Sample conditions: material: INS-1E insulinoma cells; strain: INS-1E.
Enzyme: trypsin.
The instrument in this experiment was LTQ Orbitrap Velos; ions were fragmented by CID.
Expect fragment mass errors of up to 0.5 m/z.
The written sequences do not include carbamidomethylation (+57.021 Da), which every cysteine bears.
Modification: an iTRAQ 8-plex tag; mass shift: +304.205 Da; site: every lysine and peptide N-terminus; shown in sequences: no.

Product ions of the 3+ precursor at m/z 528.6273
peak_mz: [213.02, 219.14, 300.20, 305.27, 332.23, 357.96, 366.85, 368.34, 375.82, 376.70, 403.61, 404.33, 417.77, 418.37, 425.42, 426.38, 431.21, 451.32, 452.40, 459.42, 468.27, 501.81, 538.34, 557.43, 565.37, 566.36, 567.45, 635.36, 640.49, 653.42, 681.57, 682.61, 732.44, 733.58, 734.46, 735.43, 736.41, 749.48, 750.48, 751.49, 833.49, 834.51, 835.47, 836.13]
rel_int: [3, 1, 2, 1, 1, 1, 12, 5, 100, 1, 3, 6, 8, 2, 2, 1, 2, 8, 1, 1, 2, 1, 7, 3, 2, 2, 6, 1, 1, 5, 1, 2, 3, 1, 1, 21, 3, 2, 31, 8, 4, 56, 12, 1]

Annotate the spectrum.
y1 +K at 451.32, y2 +S at 538.34, y3 +D at 653.42, y4 +P at 750.48, y4 2+ at 375.82, y5 2+ +V at 425.42, b1 +V at 404.33, b4 +SED at 735.43, b4 2+ at 368.34, b5 +V at 834.51, b5 2+ at 417.77, b8 2+ +PDS at 567.45, y4-H2O at 732.44, y4-H2O 2+ at 366.85, y1 iso1 at 452.40, y4-H2O iso1 at 733.58, b4 iso1 at 736.41, y4 iso1 at 751.49, b5 iso1 at 835.47

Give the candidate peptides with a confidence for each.
VSEDVPDSK [0.99]

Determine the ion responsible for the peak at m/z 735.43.
Peak at m/z 735.43, assigned b4: the first 4 residues (VSED), charge 1+.

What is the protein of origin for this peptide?
Integrator complex subunit 9 (Ints9, A0A8I6A9P4, Rattus norvegicus), residues 599 to 607.

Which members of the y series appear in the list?
y1, y2, y3, y4 and y5.